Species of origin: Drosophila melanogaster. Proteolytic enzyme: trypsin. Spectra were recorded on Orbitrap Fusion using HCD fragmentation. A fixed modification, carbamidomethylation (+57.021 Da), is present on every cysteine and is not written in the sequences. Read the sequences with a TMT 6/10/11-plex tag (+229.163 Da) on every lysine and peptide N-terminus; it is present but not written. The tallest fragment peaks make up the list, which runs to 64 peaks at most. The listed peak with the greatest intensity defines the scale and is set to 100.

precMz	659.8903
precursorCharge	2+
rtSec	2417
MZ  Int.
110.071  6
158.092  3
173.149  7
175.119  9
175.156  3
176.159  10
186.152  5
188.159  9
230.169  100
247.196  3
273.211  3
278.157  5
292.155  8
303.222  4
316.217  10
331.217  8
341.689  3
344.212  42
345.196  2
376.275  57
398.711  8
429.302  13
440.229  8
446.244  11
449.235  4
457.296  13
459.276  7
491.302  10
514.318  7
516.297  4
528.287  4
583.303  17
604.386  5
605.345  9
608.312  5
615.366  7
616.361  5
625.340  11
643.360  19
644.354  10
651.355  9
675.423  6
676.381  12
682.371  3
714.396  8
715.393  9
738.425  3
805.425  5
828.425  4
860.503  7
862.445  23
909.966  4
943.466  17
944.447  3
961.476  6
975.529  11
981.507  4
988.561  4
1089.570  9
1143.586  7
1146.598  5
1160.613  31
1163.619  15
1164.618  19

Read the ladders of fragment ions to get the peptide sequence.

The precursor ion at m/z 659.8903 carries charge 2+, so its neutral mass is 1317.766 Da.

y series, read from the C-terminus, starting from water plus a proton (19.018):
y1 376.275: +357.257 = K(+229.16)
y2 491.302: +115.027 = D
y3 604.386: +113.084 = L/I
y4 675.423: +71.037 = A
y6 860.503: +185.080 = perhaps A + N, or G + Q (order unknown)
y7 988.561: +128.058 = Q
From the last y ion up to MH+: 330.21 = T with the terminal +229.16

b series, N-terminal end first, starting from the mass of a proton (1.007):
b1 331.217: +330.210 = T with the terminal +229.16
b2 459.276: +128.059 = Q
b3 516.297: +57.021 = G
b4 644.354: +128.057 = Q
b5 715.393: +71.039 = A
Delta mass, final b ion to full peptide (MH+ minus water): 585.37 = a stretch of undetermined residues

Peptide matched to the spectrum: TQGQALDK, computed mass 1317.766 Da. These steps cannot tell L from I.

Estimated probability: 0.99
Peak identities:
cleaved tag	230.169
a1	303.222
b1	331.217
y1	376.275
b2	459.276
y2	491.302
b3	516.297
y3	604.386
a4	616.361
b4	644.354
y4	675.423
b5	715.393
y6	860.503
y7	988.561